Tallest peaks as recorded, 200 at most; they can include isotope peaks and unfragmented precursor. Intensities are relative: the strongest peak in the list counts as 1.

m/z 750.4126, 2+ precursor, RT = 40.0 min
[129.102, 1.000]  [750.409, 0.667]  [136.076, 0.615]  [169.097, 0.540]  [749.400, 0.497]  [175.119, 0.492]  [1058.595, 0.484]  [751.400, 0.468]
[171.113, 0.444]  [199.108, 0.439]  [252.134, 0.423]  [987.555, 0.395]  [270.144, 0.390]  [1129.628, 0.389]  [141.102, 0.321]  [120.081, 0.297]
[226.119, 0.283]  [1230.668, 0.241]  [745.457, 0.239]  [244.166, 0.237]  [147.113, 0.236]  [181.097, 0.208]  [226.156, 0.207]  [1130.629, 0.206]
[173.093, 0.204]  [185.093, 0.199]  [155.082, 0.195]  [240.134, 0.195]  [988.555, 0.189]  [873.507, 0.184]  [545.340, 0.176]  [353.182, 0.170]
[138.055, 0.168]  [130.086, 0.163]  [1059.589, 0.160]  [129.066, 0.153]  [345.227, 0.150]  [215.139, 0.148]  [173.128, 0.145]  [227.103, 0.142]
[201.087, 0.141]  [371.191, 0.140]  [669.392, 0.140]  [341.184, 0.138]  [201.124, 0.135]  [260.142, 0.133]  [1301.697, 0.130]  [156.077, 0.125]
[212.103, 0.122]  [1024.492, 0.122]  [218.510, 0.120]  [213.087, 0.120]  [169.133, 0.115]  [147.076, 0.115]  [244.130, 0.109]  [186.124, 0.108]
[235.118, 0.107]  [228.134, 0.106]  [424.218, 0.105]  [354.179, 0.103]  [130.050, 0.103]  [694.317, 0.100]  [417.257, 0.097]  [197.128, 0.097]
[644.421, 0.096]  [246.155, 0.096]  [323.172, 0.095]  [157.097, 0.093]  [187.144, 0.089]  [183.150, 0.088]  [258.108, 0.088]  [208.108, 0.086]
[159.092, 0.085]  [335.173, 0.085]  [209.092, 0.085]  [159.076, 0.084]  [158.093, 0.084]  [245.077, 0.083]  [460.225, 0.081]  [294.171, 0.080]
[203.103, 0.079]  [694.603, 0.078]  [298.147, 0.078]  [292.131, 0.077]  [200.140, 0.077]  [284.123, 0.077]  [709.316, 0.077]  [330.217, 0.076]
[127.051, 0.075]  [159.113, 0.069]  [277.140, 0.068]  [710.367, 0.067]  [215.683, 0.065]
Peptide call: TPATAANQTVSIVAR - firm
PTMs: none
Elemental formula: C63H110N20O22
Calculated mass: 1498.8104 Da
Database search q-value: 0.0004
Order not fixed by the main ion series: T1-P2, T9-V10, S11-I12
Fragment ions: y(1)-NH3 at 158.093 | a(2) at 171.113 | y(1) at 175.119 | b(2)-H2O at 181.097 | b(2) at 199.108 | ATA-H2O internal at 226.119 | ATA internal at 244.130 | y(2) at 246.155 | b(3)-H2O at 252.134 | b(3) at 270.144 | PATA internal at 341.184 | y(3) at 345.227 | b(4)-H2O at 353.182 | b(4) at 371.191 | b(5)-H2O at 424.218 | y(5) at 545.340 | y(7) at 745.457 | precursor++ at 750.409 | y(8) at 873.507 | y(9) at 987.555 | y(9) isotope at 988.555 | b(11)-H2O at 1024.492 | y(10) at 1058.595 | y(10) isotope at 1059.589 | y(11) at 1129.628 | y(11) isotope at 1130.629 | y(12) at 1230.668 | y(13) at 1301.697

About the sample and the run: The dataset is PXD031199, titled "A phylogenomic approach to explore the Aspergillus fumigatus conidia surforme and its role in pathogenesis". Peptides were generated by digestion with trypsin. The data come from Q Exactive HF.